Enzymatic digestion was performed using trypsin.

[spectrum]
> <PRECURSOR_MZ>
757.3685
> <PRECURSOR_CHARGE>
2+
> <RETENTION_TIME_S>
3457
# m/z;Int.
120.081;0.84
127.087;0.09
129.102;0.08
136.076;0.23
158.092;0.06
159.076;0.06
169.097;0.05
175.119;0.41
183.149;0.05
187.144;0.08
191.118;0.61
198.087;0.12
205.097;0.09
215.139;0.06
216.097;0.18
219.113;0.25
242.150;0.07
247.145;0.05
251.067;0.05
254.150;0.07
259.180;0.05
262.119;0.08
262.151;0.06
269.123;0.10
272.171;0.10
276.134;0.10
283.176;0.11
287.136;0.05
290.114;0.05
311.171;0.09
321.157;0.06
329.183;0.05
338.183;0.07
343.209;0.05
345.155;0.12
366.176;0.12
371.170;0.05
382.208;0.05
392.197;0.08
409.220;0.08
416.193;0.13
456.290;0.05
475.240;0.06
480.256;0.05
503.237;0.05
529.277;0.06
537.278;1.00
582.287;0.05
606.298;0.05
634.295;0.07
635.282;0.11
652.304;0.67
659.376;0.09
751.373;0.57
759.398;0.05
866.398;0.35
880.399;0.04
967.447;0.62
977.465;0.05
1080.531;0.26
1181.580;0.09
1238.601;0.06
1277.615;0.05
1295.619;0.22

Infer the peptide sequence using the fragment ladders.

The neutral mass of the precursor (m/z 757.3685, 2+) is 1512.722 Da.

We read the y series from the C-terminus, starting from water plus a proton (19.018):
y1 175.119: +156.101 = R
y2 338.183: +163.064 = Y
y3 409.220: +71.037 = A
y4 480.256: +71.036 = A
y5 537.278: +57.022 = G
y6 652.304: +115.026 = maybe D
y7 751.373: +99.069 = V
y8 866.398: +115.025 = D
y9 967.447: +101.049 = T
y10 1080.531: +113.084 = L/I
y11 1181.580: +101.049 = T
y12 1238.601: +57.021 = G
y13 1295.619: +57.018 = G
Delta (MH+ - last y): 218.11 = a gap that may be A + F (this step gives no order)

b ions in order from the N-terminus, measured from a proton (1.007):
b2 219.113: +218.106 = a gap that may be A + F (this step gives no order)
b3 276.134: +57.021 = G
b? 977.465: +701.331 = a gap of unknown composition

These steps get as far as (218.106 Da)GGTLTDV(115.026 Da)GAAYR, leaving the gaps open. Any L could be I.

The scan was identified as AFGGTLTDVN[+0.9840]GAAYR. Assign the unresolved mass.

AF weighs 218.106, for the gap of 218.106.
N[+0.9840] weighs 115.027, for the gap of 115.026.
Its calculated mass is 1512.721 Da, and the precursor gives 1512.722.

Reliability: almost certain, 99%
What each peak is: [(120.08, "immonium F"), (136.08, "immonium Y"), (158.09, "y1-NH3"), (159.08, "int(GT)"), (175.12, "y1"), (187.14, "int(TL-CO)"), (191.12, "a2"), (198.09, "int(GGT-H2O)"), (205.10, "int(FG)"), (215.14, "int(TL)"), (216.10, "int(GGT)"), (219.11, "b2"), (262.12, "int(FGG)"), (276.13, "b3"), (321.16, "y2-NH3"), (329.18, "int(GGTL)"), (338.18, "y2"), (392.20, "y3-NH3"), (409.22, "y3"), (416.19, "b5-H2O"), (480.26, "y4"), (529.28, "b6-H2O"), (537.28, "y5"), (582.29, "y11-H2O^2+"), (635.28, "y6-NH3"), (652.30, "y6"), (751.37, "y7"), (866.40, "y8"), (967.45, "y9"), (977.47, "b10"), (1080.53, "y10"), (1181.58, "y11"), (1238.60, "y12"), (1277.62, "y13-H2O"), (1295.62, "y13")]